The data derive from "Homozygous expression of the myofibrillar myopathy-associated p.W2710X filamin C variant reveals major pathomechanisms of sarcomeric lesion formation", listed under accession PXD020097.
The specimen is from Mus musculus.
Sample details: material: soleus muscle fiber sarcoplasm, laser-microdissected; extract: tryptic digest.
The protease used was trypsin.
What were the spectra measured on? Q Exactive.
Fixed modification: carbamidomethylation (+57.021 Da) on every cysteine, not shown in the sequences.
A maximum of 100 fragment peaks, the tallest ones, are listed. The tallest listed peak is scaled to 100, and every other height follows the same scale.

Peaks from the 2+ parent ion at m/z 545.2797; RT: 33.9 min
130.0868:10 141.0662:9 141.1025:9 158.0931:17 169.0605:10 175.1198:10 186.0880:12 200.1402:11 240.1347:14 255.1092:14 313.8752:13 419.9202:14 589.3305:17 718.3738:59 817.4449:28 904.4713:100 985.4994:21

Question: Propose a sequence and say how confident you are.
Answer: NASVEEVVSR
Confidence: 0.99

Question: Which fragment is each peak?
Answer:
a2 158.0931
b2-NH3 169.0605
y1 175.1198
b2 186.0880
b3-H2O 255.1092
y5 589.3305
y6 718.3738
y7 817.4449
y8 904.4713